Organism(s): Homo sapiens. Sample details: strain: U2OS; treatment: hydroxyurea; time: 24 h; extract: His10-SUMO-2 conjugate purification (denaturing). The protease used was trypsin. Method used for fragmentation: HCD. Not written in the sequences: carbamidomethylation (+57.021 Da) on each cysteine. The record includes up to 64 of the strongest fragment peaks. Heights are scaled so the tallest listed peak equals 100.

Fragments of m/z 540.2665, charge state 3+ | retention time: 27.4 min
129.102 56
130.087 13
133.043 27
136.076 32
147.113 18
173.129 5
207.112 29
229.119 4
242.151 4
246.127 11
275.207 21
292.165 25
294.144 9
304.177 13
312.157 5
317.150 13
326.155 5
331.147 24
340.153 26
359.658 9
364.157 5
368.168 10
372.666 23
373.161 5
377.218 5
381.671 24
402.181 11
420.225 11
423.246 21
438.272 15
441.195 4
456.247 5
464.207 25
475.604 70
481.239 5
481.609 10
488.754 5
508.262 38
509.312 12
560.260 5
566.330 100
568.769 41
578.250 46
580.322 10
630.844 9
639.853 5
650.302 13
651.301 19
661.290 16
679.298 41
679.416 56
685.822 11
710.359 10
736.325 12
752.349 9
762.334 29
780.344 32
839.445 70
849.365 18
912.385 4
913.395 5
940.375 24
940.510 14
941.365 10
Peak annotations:
147.113  y1 +K
275.207  y2 +K
438.272  y3 +Y
509.312  y4 +A
566.330  y5 +G
679.416  y6 +L
839.445  y7 +C
420.225  y7²⁺
304.177  b2 +RF
464.207  b3 +C
578.250  b4 +N
679.298  b5 +T
340.153  b5²⁺
780.344  b6 +T
940.375  b7 +C
129.102  y1-H2O
130.087  y1-NH3
661.290  b5-H2O
331.147  b5-H2O²⁺
762.334  b6-H2O
381.671  b6-H2O²⁺
651.301  a5
752.349  a6
912.385  a7
242.151  internal-LGA
292.165  internal-YK
402.181  internal-CLGA
133.043  immonium C(cam)
136.076  immonium Y
Hits:
#1 RFCNTTCLGAYKK: 0.99
Mods: only the fixed ones
Calculated mass: 1617.7756 Da
From protein: Zinc finger MYM-type protein 3 (ZMYM3, Q14202)
Residues: 478-490
Taxon: Homo sapiens
Stretches of unproven order: R1-F2